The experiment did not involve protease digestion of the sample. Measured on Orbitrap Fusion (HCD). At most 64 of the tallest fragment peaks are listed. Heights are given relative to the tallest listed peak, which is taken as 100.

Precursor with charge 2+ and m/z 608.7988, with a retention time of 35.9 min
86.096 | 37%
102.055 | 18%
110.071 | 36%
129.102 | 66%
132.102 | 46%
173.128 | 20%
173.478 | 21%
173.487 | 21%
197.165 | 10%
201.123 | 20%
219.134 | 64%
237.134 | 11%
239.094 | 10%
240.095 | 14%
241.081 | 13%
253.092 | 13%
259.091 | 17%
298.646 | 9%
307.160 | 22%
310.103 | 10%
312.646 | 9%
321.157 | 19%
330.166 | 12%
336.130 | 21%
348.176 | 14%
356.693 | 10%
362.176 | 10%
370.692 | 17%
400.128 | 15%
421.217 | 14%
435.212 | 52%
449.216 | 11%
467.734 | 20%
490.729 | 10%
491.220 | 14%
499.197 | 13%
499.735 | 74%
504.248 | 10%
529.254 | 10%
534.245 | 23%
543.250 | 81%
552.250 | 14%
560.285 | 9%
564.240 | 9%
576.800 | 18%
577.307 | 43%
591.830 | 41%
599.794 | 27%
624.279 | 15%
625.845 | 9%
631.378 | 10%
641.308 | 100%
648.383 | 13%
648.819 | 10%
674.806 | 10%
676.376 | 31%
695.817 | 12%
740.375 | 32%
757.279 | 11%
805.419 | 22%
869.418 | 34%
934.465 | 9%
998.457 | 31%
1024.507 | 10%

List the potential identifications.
{"KIM[Oxidation]DHVEESL": "99%"}

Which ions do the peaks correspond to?
- 132.102: y1
- 219.134: y2
- 348.176: y3
- 504.248: b4
- 641.308: b5
- 321.157: b5^2+
- 740.375: b6
- 370.692: b6^2+
- 869.418: b7
- 435.212: b7^2+
- 998.457: b8
- 499.735: b8^2+
- 543.250: b9^2+
- 201.123: y2-H2O
- 330.166: y3-H2O
- 577.307: b5-CH4SO
- 624.279: b5-NH3
- 312.646: b5-NH3^2+
- 676.376: b6-CH4SO
- 362.176: b6-NH3^2+
- 805.419: b7-CH4SO
- 934.465: b8-CH4SO
- 490.729: b8-H2O^2+
- 491.220: b8-NH3^2+
- 534.245: b9-H2O^2+
- 576.800: precursor-CH4SO^2+
- 599.794: precursor-H2O^2+
- 237.134: int. HV
- 241.081: int. EE-H2O
- 253.092: int. DH
- 259.091: int. EE
- 400.128: int. M[Oxidation]DH
- 499.197: int. M[Oxidation]DHV
- 86.096: Imm-L/I
- 102.055: Imm-E
- 110.071: Imm-H

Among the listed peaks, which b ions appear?
b4, b5, b6, b7, b8 and b9.

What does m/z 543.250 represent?
At m/z 543.250 the ion is b9^2+, which denotes the first 9 residues (KIMDHVEES), charge 2+.

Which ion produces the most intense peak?
It is b5 at m/z 641.308: the first 5 residues (KIMDH), charge 1+.